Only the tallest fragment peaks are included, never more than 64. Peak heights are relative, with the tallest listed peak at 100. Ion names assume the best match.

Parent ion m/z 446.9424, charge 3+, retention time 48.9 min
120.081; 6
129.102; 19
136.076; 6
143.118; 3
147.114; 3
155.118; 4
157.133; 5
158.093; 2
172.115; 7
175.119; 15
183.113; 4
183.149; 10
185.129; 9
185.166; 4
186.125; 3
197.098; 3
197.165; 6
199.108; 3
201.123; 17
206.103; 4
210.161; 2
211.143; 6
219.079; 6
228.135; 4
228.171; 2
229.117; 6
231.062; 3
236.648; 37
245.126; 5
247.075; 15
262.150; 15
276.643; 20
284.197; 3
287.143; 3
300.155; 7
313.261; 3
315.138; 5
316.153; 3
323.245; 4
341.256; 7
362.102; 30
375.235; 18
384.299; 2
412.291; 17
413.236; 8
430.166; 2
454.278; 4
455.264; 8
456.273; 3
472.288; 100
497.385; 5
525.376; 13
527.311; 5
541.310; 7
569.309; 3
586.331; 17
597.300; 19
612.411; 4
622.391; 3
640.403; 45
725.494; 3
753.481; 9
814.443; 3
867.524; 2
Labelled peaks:
- 157.133: internal IA-CO
- 158.093: y1-NH3+
- 175.119: y1+
- 183.113: internal LS-H2O
- 185.129: internal IA
- 201.123: internal LS
- 210.161: b2-H2O+
- 211.143: b2-NH3+
- 228.135: y4-NH3++
- 228.171: b2+
- 229.117: internal ID
- 236.648: y4++
- 245.126: y2-NH3+
- 262.150: y2+
- 284.197: internal VIA
- 300.155: internal AID
- 313.261: a3+
- 323.245: b3-H2O+
- 341.256: b3+
- 375.235: y3+
- 384.299: a4+
- 412.291: b4+
- 413.236: internal IAID
- 454.278: y4-H2O+
- 455.264: y4-NH3+
- 472.288: y4+
- 497.385: a5+
- 525.376: b5+
- 569.309: y5-NH3+
- 586.331: y5+
- 612.411: a6+
- 622.391: b6-H2O+
- 640.403: b6+
- 725.494: a7+
- 753.481: b7+
- 814.443: y7+
- 867.524: b8+
Matches: {"KVIAIDLNPLSR": 0.70, "KVIAIDINPLSR": 0.25}

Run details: Peptides were produced with trypsin as the protease. Acquisition: HCD on Orbitrap Exploris 480.